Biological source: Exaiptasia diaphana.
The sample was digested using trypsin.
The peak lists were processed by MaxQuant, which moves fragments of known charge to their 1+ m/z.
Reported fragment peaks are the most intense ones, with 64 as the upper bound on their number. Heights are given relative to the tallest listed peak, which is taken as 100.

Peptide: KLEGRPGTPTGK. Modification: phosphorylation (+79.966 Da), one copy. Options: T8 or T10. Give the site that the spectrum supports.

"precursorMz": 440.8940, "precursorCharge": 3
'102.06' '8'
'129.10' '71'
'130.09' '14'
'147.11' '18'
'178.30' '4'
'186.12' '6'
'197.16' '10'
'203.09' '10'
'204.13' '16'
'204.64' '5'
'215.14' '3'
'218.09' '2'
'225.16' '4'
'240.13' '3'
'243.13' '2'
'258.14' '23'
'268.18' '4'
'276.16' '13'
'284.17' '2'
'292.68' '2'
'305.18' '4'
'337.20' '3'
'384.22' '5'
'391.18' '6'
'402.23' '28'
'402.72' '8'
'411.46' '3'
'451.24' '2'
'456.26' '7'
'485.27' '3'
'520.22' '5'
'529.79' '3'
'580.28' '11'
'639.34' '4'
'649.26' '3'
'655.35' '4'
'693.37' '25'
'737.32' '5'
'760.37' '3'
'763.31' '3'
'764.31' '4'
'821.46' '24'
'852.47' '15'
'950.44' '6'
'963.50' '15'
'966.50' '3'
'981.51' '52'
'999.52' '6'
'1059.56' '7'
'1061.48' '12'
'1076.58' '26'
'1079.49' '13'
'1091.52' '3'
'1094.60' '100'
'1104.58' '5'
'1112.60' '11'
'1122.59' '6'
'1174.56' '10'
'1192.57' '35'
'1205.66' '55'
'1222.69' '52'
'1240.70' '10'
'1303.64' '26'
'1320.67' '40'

The peptide is KLEGRPGT(+79.97)PTGK, with the modification on T8. The site that agrees with y3 at 305.18 and y4 at 402.23 is T8 and not T10.

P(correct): 99%
Peak annotations: 147.11 [y1], 204.13 [y2], 305.18 [y3], 402.23 [y4], 737.32 [y7], 950.44 [y9], 1079.49 [y10], 1192.57 [y11], 292.68 [b5^2+], 1174.56 [b11], 129.10 [y1-H2O], 130.09 [y1-NH3], 186.12 [y2-H2O], 384.22 [y4-H2O], 485.27 [y5-H3PO4], 639.34 [y7-H3PO4], 852.47 [y9-H3PO4], 981.51 [y10-H3PO4], 1061.48 [y10-H2O], 1094.60 [y11-H3PO4], 225.16 [b2-NH3], 284.17 [b5-NH3^2+], 821.46 [b8-H3PO4], 1076.58 [b11-H3PO4], 1320.67 [parent], 215.14 [int(LE-CO)], 243.13 [int(LE)], 456.26 [int(LEGR)], 102.06 [imm(E)]